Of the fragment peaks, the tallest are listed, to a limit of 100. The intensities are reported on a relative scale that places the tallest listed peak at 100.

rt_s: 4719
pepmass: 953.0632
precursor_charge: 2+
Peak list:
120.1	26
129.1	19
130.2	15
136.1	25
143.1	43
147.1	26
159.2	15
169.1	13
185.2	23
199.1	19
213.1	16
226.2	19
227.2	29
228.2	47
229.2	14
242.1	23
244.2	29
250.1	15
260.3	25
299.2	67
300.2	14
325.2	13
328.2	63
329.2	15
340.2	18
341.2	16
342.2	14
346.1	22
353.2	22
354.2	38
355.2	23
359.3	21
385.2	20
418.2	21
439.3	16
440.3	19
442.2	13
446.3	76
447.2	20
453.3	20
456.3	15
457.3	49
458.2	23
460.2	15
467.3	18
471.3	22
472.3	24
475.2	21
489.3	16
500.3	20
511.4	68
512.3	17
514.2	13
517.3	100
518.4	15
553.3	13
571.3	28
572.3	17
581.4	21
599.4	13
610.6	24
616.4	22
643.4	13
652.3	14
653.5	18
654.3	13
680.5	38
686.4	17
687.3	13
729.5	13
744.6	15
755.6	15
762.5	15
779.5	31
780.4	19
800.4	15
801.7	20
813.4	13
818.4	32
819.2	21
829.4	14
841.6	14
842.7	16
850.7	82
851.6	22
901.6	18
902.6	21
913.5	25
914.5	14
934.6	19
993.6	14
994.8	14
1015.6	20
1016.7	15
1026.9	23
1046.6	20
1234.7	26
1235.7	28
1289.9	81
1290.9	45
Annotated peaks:
- Imm-F, 120.1
- y1-H2O, 129.1
- a1, 143.1
- y1, 147.1
- y2-H2O, 226.2
- y2-NH3, 227.2
- b2, 228.2
- y2, 244.2
- b3, 299.2
- y3-NH3, 340.2
- a4, 418.2
- b4, 446.3
- b4 iso1, 447.2
- a5, 489.3
- y5, 511.4
- y5 iso1, 512.3
- b5, 517.3
- b5 iso1, 518.4
- y6, 610.6
- b6, 616.4
- y12, 1289.9
- y12 iso1, 1290.9
Possible identities:
#1 [Carbamidomethyl]-IGAFAVPEIIQVVPGLPK: likely, 75%
Precursor neutral mass: 1904.112 Da

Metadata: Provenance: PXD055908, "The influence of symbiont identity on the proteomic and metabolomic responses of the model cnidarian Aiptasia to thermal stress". The sample under study is from Exaiptasia diaphana. Conditions of this sample: material: host tissue fraction (symbionts removed). Protein cleavage by trypsin. The fragmentation method was HCD, and the measurements were made on Orbitrap Fusion Lumos. Fragment m/z values are accurate only to about 0.5.